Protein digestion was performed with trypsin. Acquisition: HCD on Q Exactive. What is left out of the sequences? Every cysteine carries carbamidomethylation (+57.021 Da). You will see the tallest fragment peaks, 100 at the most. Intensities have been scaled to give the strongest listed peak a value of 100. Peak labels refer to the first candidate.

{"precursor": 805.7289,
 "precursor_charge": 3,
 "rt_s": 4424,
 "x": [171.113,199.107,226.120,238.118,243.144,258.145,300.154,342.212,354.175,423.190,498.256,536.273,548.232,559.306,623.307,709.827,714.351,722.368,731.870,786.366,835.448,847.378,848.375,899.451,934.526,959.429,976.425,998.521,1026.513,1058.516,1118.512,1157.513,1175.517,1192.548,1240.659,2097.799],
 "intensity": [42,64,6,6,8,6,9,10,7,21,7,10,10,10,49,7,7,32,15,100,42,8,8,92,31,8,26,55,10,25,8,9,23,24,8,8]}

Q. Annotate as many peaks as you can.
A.
- y3, 423.19
- y4, 536.27
- y5, 623.31
- y6, 786.37
- y7, 899.45
- y8, 998.52
- y9, 1240.66
- y17^2, 1058.52
- b2, 199.11
- b3, 300.15
- b5, 498.26
- b8, 847.38
- b9, 976.43
- b11, 1175.52
- y2-H2O, 258.15
- y5-CH4SO, 559.31
- y6-CH4SO, 722.37
- y7-CH4SO, 835.45
- y8-CH4SO, 934.53
- y17-CH4SO^2, 1026.51
- b7-H2O, 714.35
- b11-H2O, 1157.51
- a2, 171.11
- internal K[+114.0429]V, 342.21
- internal PTSFD, 548.23
- b8 isotope, 848.38

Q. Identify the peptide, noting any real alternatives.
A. TPTPTSFDEAQK[+114.0429]VIYSLM[+15.9949]EK
How sure: 99%

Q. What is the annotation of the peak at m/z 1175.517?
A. It is b11 at m/z 1175.517: the first 11 residues (TPTPTSFDEAQ), charge 1+.

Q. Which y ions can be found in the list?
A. y3, y4, y5, y6, y7, y8, y9 and y17.